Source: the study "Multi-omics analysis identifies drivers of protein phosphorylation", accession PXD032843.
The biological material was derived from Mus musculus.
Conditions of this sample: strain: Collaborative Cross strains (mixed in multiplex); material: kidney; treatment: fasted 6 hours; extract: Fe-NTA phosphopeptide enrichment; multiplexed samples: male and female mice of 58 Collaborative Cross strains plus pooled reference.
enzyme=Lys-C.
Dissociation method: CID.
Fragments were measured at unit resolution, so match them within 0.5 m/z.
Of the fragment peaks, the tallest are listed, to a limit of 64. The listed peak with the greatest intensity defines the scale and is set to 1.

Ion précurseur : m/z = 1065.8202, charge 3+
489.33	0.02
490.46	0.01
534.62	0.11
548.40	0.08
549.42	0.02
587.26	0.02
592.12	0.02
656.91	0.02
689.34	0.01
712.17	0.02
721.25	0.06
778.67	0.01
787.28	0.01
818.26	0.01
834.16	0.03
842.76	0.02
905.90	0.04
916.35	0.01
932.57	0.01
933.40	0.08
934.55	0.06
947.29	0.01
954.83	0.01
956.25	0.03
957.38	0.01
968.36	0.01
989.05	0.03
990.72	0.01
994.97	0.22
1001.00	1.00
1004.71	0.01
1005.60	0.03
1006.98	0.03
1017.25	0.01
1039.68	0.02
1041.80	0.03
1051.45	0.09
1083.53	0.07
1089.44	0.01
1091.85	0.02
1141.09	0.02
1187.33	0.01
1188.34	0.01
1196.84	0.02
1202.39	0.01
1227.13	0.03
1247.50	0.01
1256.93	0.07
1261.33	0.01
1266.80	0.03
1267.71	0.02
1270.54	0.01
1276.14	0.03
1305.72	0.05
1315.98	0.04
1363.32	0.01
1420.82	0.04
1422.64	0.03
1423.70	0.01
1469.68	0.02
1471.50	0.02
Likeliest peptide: (+304.21)-S(+79.97)DAEEDGVTGS(+79.97)QDEEDSK(+304.21)PK(+304.21)
P(correct): 80%
Could also be: (+304.21)-S(+79.97)DAEEDGVT(+79.97)GSQDEEDSK(+304.21)PK(+304.21) (15%); (+304.21)-S(+79.97)DAEEDGVTGSQDEEDS(+79.97)K(+304.21)PK(+304.21) (5%)
Measured neutral mass: 3194.439 Da
Ion assignments (first sequence):
ion	m/z
b2-H3PO4+	489.33
y4++	534.62
y2+	548.40
y2+ 13C	549.42
b2+	587.26
y5++	592.12
b6-H3PO4+	933.40
b6-H3PO4+ 13C	934.55
y12-H3PO4++	956.25